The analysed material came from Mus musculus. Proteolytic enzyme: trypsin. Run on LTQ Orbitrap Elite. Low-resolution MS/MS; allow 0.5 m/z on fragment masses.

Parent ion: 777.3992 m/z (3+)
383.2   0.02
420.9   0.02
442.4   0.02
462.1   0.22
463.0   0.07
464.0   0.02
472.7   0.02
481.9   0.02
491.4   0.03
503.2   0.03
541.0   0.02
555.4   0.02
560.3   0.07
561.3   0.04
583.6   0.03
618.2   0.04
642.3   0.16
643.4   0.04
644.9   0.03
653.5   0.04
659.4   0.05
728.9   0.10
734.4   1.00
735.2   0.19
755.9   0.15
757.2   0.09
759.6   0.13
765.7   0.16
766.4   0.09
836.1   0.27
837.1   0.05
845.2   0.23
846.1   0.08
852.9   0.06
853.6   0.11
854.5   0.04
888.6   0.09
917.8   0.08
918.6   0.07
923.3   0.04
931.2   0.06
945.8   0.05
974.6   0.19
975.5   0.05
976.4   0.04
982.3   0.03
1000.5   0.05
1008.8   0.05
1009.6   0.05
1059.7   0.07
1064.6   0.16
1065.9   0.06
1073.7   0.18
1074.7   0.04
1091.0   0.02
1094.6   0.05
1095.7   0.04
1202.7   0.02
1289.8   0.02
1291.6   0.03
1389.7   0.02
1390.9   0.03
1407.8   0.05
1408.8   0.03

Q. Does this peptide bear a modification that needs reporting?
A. Yes, the peptide has a heavy SILAC label on R3, a heavy SILAC label on R13 and a heavy SILAC label on R19.

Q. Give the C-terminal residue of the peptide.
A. R, arginine.

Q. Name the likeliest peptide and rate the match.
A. ESR[Label:13C(6)15N(4)]LEVQQLQADR[Label:13C(6)15N(4)]DSLQER[Label:13C(6)15N(4)] - 99%

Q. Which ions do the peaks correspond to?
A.
383.2 → b3
442.4 → y3
642.3 → y5
643.4 → y5 isotope
734.4 → y18+++
757.2 → y6
836.1 → b14-H2O++
845.2 → b14++
853.6 → y14++
888.6 → b15++
917.8 → y15++
923.3 → y7
974.6 → y16++
1064.6 → b18-H2O++
1073.7 → b18++
1407.8 → b12
1408.8 → b12 isotope

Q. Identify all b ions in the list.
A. b3, b12, b14, b15 and b18.

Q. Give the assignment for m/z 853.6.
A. The peak at m/z 853.6 is y14++: the last 14 residues (VQQLQADRDSLQER), charge 2+.